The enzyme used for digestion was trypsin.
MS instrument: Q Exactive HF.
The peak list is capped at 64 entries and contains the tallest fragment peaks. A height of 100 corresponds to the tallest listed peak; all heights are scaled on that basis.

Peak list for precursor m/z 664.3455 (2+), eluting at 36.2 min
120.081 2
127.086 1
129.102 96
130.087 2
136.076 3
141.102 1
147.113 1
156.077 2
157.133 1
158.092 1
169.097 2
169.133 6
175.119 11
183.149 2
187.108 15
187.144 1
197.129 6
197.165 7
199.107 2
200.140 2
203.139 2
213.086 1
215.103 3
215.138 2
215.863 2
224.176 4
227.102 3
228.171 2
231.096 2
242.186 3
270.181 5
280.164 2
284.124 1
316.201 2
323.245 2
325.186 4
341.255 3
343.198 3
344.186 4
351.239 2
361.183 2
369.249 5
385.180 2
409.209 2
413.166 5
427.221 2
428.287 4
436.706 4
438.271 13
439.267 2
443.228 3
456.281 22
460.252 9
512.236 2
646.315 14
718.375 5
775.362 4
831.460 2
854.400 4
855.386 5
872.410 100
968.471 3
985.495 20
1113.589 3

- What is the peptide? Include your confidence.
  DVKLPEGEVGER
How sure: almost certain
Competing matches: none close

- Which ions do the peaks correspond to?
  158.092: y1-NH3+
175.119: y1+
187.108: a2+
199.107: int PE-CO
215.103: b2+
227.102: int PE
228.171: int VK
242.186: int KL
284.124: int PEG
325.186: b3-H2O+
341.255: int VKL
343.198: b3+
361.183: y3+
413.166: int PEGE
428.287: a4+
436.706: y8++
438.271: b4-H2O+
443.228: y4-NH3+
456.281: b4+
460.252: y4+
512.236: int PEGEV
646.315: y6+
775.362: y7+
854.400: y8-H2O+
855.386: y8-NH3+
872.410: y8+
968.471: y9-NH3+
985.495: y9+
1113.589: y10+

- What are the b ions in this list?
  b2, b3 and b4.

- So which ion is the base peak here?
  The ion at m/z 872.410 is y8+, corresponding to the last 8 residues (PEGEVGER), charge 1+.